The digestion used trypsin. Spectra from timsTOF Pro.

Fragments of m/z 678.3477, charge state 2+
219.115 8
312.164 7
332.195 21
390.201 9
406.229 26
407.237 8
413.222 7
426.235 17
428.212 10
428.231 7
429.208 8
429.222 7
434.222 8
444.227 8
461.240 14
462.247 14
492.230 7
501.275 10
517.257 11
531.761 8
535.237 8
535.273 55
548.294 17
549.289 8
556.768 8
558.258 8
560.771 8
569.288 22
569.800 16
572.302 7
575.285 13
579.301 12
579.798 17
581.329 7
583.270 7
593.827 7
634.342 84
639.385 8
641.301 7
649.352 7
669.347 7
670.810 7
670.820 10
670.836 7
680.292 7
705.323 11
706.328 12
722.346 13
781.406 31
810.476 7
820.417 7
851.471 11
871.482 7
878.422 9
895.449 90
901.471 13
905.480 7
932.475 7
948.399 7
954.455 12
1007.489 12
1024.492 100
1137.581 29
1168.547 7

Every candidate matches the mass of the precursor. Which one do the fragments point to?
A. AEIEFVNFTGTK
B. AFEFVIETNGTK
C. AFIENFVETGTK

AFIENFVETGTK, choice C. In terms of matched b and y ions, the counts are 1 for A, 3 for B and 13 for C.

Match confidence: near certain
Fragment annotation: {"219.115": "b2", "332.195": "b3", "390.201": "int. FIE", "406.229": "y4", "461.240": "b4", "517.257": "y5-H2O", "535.273": "y5", "558.258": "b5-NH3", "560.771": "y10-NH3^2+", "569.288": "y10^2+", "575.285": "b5", "634.342": "y6", "669.347": "precursor-H2O^2+", "705.323": "b6-NH3", "722.346": "b6", "781.406": "y7", "878.422": "y8-NH3", "895.449": "y8", "1024.492": "y9", "1137.581": "y10"}